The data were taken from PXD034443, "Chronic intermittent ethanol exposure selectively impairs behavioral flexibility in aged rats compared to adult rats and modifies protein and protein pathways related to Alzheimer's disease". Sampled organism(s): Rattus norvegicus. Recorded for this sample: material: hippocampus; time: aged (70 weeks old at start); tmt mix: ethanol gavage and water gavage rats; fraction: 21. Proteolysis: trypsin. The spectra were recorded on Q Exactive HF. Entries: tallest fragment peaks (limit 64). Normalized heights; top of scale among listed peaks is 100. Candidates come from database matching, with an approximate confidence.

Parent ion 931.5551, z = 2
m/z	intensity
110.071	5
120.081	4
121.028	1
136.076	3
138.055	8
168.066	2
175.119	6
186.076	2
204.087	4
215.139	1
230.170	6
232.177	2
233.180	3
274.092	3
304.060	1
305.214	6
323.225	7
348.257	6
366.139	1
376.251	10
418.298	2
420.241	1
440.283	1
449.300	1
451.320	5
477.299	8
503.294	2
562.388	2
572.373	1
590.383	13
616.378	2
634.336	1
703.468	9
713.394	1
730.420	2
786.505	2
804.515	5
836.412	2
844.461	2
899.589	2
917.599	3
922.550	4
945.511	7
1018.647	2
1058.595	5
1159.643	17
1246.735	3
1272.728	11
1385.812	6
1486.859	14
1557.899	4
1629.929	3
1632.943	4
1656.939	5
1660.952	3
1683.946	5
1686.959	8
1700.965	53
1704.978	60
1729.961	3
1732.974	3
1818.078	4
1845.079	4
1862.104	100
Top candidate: (tmtpro)-ATLITITNNIGSIAR
Estimated probability: 99%
Modifications: a TMTpro tag on the N-terminus | Molecular formula: C75[13C]7H145N21[15N]2O25 | Mass error: -0.1 ppm | Cleavages seen: 11 of 14 | Measured neutral mass: 1861.096 Da | Order not fixed by the main ion series: G11-A14
Fragment ions:
110.071	5	unassigned
120.081	4	unassigned
121.028	1	unassigned
136.076	3	unassigned
138.055	8	unassigned
168.066	2	unassigned
175.119	6	y1
186.076	2	unassigned
204.087	4	unassigned
215.139	1	unassigned
230.170	6	unassigned
232.177	2	unassigned
233.180	3	unassigned
274.092	3	unassigned
304.060	1	unassigned
305.214	6	tag ion
323.225	7	unassigned
348.257	6	a1
366.139	1	unassigned
376.251	10	b1
418.298	2	unassigned
420.241	1	unassigned
440.283	1	unassigned
449.300	1	a2
451.320	5	unassigned
477.299	8	b2
503.294	2	y5
562.388	2	a3
572.373	1	b3-H2O
590.383	13	b3
616.378	2	y6
634.336	1	unassigned
703.468	9	b4
713.394	1	y7-NH3
730.420	2	y7
786.505	2	b5-H2O
804.515	5	b5
836.412	2	unassigned
844.461	2	y8
899.589	2	b6-H2O
917.599	3	b6
922.550	4	p-H2O^2
945.511	7	y9
1018.647	2	b7
1058.595	5	y10
1159.643	17	y11
1246.735	3	b9
1272.728	11	y12
1385.812	6	y13
1486.859	14	y14
1557.899	4	unassigned
1629.929	3	unassigned
1632.943	4	unassigned
1656.939	5	unassigned
1660.952	3	unassigned
1683.946	5	unassigned
1686.959	8	unassigned
1700.965	53	unassigned
1704.978	60	unassigned
1729.961	3	unassigned
1732.974	3	unassigned
1818.078	4	unassigned
1845.079	4	unassigned
1862.104	100	p